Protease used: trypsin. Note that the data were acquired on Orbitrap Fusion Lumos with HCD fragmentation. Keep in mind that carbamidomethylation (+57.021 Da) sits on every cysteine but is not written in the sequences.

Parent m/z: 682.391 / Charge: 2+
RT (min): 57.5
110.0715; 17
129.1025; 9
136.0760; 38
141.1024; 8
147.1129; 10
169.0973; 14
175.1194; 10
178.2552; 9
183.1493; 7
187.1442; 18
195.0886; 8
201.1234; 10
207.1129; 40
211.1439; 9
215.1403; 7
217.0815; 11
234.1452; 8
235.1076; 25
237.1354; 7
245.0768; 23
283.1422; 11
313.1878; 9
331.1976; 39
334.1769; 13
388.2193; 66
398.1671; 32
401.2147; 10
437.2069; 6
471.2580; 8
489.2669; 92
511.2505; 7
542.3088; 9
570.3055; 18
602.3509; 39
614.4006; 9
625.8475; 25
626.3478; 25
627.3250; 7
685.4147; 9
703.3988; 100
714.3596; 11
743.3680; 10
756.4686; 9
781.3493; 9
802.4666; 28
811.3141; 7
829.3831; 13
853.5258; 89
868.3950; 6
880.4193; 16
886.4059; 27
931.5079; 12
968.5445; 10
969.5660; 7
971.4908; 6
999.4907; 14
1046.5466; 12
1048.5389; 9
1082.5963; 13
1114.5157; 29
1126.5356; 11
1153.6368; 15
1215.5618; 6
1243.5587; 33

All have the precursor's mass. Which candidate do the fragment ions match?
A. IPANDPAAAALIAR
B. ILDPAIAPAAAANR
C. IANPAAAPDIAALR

Best fit: A
Ion types: b and y; matched: 10 for A, 2 for B and 3 for C.

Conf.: almost certain
Peak identities:
y9 853.53
y13 2+ isotope 626.35
y13 2+ 625.85
y12 1153.64
y11 1082.60
y10 968.54
y1 175.12
y8 756.47
b2 211.14
y6 614.40
a2 183.15
b5 511.25
Likely co-fragmented peptide: AYVVHGSDGLDEVTITGPSK, 3+, precursor 682.35. Ions: y1 147.11, y2 234.15, b2 235.11, y3 331.20, b3 334.18, y4 388.22, y5 489.27, b5 570.31, y6 602.35, b6 627.33, y7 703.40, b7 714.36, y8 802.47, b8 829.38, b9 886.41, y9 931.51, b10 999.49, b11 1114.52, b12 1243.56